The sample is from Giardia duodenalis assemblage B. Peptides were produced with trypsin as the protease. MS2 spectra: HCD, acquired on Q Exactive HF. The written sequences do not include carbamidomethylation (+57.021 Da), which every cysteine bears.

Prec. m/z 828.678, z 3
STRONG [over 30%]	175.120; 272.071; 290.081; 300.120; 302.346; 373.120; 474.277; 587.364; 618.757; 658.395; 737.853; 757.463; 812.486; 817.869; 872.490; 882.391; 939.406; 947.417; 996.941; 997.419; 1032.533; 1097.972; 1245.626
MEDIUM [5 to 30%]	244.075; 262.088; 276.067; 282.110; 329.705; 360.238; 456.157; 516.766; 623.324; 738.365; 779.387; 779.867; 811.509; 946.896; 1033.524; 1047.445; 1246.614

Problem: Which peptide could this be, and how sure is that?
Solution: ECTTDNECGGDGGVCDVAINGKR (prob. 0.99)

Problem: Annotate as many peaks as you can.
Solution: 1032.533 y9, 737.853 y15++, 474.277 y4, 658.395 y6, 757.463 y7, 175.120 y1, 272.071 b2-H2O, 817.869 y16++, 1245.626 y12, 290.081 b2, 1097.972 y21++, 939.406 y18++, 872.490 y8, 587.364 y5, 882.391 y17++, 373.120 b3-H2O, 996.941 y19++, 329.705 y6++, 262.088 a2, 1047.445 y20++, 623.324 y12++, 360.238 y3, 276.067 CD internal, 516.766 y9++